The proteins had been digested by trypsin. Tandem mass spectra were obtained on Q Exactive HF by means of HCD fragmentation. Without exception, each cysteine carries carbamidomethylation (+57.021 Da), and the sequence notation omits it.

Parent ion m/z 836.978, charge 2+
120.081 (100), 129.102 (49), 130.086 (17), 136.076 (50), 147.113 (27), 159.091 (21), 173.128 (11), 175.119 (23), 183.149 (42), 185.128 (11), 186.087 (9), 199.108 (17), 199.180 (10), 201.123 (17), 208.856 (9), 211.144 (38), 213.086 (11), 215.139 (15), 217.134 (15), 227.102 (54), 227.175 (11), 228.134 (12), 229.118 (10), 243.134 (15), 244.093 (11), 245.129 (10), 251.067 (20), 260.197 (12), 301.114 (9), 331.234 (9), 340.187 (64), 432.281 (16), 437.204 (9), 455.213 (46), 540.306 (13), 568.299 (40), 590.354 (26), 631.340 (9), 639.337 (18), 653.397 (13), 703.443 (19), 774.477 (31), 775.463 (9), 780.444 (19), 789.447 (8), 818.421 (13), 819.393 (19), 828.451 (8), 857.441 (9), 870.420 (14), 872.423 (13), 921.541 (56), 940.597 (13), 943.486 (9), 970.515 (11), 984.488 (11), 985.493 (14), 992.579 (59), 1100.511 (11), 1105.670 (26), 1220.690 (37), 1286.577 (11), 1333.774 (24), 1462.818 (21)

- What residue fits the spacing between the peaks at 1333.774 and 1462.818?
  The step is 129.044; glutamate (E) has residue mass 129.043 and matches it.

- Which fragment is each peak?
  120.081: Imm-F, 129.102: y1-H2O, 130.086: y1-NH3, 147.113: y1, 173.128: internal-IS-CO, 183.149: a2, 185.128: internal-LA, 199.108: internal-PE-CO, 201.123: internal-IS, 211.144: b2, 215.139: internal-EL-CO, 227.102: internal-PE, 229.118: internal-LD, 243.134: internal-EL, 260.197: y2, 331.234: y3, 340.187: b3, 432.281: y4, 455.213: internal-PELD, 540.306: a5, 568.299: b5, 590.354: y6, 639.337: internal-PELDLA, 703.443: y7, 774.477: y8, 780.444: y15²⁺, 921.541: y9, 992.579: y10, 1105.670: y11, 1220.690: y12, 1333.774: y13, 1462.818: y14

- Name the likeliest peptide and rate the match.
    LPELDLAFAISATALK [almost certain, 99%]

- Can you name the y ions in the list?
  y1, y2, y3, y4, y6, y7, y8, y9, y10, y11, y12, y13, y14 and y15.

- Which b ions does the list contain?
  b2, b3 and b5.

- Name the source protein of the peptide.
  Agrin (pdam_00018672, A0A3M6UMQ2, Pocillopora damicornis), residues 8990 to 9005; number of other genes with the same peptide: 1.

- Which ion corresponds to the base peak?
  That peak, m/z 120.081, is Imm-F: the immonium ion of phenylalanine.